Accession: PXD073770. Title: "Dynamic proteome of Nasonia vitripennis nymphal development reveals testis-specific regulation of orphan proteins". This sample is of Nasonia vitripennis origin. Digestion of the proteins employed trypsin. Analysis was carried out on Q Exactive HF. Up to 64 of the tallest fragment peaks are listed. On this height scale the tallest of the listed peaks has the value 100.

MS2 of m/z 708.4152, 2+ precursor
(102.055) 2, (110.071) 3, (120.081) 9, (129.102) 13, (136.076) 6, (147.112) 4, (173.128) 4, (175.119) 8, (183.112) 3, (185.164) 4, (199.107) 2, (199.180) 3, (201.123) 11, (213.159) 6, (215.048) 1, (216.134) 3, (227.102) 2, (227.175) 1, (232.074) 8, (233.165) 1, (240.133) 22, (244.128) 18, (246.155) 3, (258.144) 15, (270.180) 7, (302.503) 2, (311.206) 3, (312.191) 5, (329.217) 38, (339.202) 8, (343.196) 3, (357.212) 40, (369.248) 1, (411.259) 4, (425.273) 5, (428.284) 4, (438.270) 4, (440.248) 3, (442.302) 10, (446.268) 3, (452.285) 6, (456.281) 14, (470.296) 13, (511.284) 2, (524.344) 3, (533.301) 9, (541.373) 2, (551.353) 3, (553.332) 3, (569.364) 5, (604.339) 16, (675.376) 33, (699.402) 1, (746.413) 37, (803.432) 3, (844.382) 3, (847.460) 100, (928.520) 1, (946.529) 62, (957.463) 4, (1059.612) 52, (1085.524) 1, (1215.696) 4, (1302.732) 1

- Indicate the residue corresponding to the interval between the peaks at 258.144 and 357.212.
  The match is valine (V): gap 99.068, residue mass 99.068.

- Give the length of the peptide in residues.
  15 amino acid residues.

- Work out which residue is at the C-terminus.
  R, that is, arginine.

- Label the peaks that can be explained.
  173.128 = a2, 175.119 = y1, 183.112 = b2-H2O, 185.164 = VL-CO internal, 201.123 = b2, 213.159 = VL internal, 240.133 = b3-H2O, 244.128 = SGV internal, 246.155 = y2, 258.144 = b3, 270.180 = GVL internal, 329.217 = a4, 339.202 = b4-H2O, 343.196 = VTAA internal, 357.212 = b4, 369.248 = GVLV internal, 442.302 = a5, 446.268 = y4, 452.285 = b5-H2O, 470.296 = b5, 533.301 = y5, 551.353 = b6-H2O, 569.364 = b6, 604.339 = y6, 675.376 = y7, 699.402 = p-H2O^2, 746.413 = y8, 847.460 = y9, 928.520 = y10-H2O, 946.529 = y10, 1059.612 = y11, 1215.696 = y13, 1302.732 = y14

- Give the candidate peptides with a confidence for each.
    LSGVLVTAAASTVAR, 0.99

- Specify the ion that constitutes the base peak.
  m/z 847.460 represents y9, namely the last 9 residues (TAAASTVAR), charge 1+.

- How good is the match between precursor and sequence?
  By calculation the m/z is 708.4145, which means an error of +1.0 ppm.